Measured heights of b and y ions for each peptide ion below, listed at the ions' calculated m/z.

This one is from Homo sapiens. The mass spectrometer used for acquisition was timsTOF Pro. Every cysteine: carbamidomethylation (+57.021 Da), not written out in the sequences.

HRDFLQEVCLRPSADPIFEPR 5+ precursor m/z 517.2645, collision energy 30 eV
272.1717,0.08 <y2>
278.6350,0.17 <b4²⁺>
294.1673,0.10 <b2>
335.1770,0.10 <b5²⁺>
379.7134,0.14 <y6²⁺>
399.2063,0.32 <b6²⁺>
401.2143,0.04 <y3>
409.1942,0.18 <b3>
463.7276,0.11 <b7²⁺>
513.2618,0.12 <b8²⁺>
548.2827,1.00 <y4>
556.2626,0.22 <b4>
593.2771,0.14 <b9²⁺>
661.3668,0.13 <y5>
669.3467,0.19 <b5>
727.8697,0.06 <b11²⁺>
758.4196,0.16 <y6>
797.4053,0.07 <b6>
855.4307,0.14 <b14²⁺>
912.9442,0.26 <b15²⁺>
926.4479,0.11 <b7>
961.4705,0.08 <b16²⁺>

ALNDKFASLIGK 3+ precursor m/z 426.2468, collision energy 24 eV
432.2711,1.00 <y8²⁺>
489.7846,0.79 <y9²⁺>
517.3344,0.60 <y5>
546.8060,0.42 <y10²⁺>
588.3715,0.31 <y6>
689.3617,0.66 <b6>
960.5149,0.45 <b9>

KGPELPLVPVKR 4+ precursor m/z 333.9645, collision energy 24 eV
402.2823,0.35 <y3>
412.2191,0.69 <b4>
499.3351,1.00 <y4>
598.4035,0.74 <y5>
711.4875,0.35 <y6>

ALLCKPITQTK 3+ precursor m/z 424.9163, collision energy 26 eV
248.1605,0.52 <y2>
344.2054,0.72 <y6²⁺>
376.2191,0.17 <y3>
408.2529,0.59 <y7²⁺>
477.2668,0.38 <y4>
544.8102,0.93 <y9²⁺>
601.3523,0.50 <y10²⁺>
687.4036,1.00 <y6>
815.4985,0.42 <y7>

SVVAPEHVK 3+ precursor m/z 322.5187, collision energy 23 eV
305.1714,0.48 <y5²⁺>
383.2401,0.59 <y3>
512.2827,0.49 <y4>
609.3355,1.00 <y5>
680.3726,0.29 <y6>